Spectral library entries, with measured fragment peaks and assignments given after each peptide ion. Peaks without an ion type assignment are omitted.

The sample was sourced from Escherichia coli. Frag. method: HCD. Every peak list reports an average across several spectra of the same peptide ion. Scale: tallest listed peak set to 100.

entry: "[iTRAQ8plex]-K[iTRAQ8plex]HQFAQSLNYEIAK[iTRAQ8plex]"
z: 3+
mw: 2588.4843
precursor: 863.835
peak_list:
  110.0722: 94  # imm H
  136.0764: 13  # imm Y
  305.2111: 43  # whole tag
  437.7896: 17  # b2++
  451.3181: 100  # y1
  501.8201: 34  # b3++
  522.3582: 40  # y2
  575.3548: 23  # b4++
  610.8724: 24  # b5++
  635.4459: 18  # y3
  674.9021: 25  # b6++
  709.4192: 30  # b7-H2O++
  718.4174: 28  # b7++
  737.5144: 19  # b1
  764.4874: 13  # y4
  831.9813: 24  # b9++
  927.5391: 19  # y5
Probability: 99%

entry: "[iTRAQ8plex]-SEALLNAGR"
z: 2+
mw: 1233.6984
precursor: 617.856
peak_list:
  158.0927: 55  # y1-NH3
  175.1196: 100  # y1
  215.1159: 18  # y2-NH3
  232.1414: 22  # y2
  286.1521: 19  # y3-NH3
  303.1781: 17  # y3
  305.2105: 39  # whole tag
  392.2425: 26  # b1
  400.1965: 20  # y4-NH3
  417.2227: 21  # y4
  521.2849: 25  # b2
  530.3067: 22  # y5
  592.3250: 52  # b3
  608.8516: 23  # prec-H2O++
  643.3927: 20  # y6
  705.4082: 49  # b4
  714.4264: 42  # y7
  843.4698: 34  # y8
Probability: 99%

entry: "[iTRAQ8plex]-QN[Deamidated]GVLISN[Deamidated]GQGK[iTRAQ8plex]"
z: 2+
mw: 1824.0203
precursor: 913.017
peak_list:
  157.0982: 6  # int. GV
  305.2119: 25  # whole tag
  405.2786: 8  # a1
  433.2712: 72  # b1
  451.3223: 14  # y1
  508.3383: 20  # y2
  548.2991: 100  # b2
  605.3223: 22  # b3
  676.3948: 20  # y4-NH3
  693.4224: 71  # y4
  704.3907: 39  # b4
  789.4765: 5  # a5
  808.4516: 23  # y5
  817.4759: 33  # b5
  895.4866: 30  # y6
  930.5594: 24  # b6
  1008.5616: 8  # y7
  1132.6219: 19  # b8
  1277.7469: 22  # y10
  1374.7240: 4  # b11
  1392.7664: 9  # y11
Probability: 99%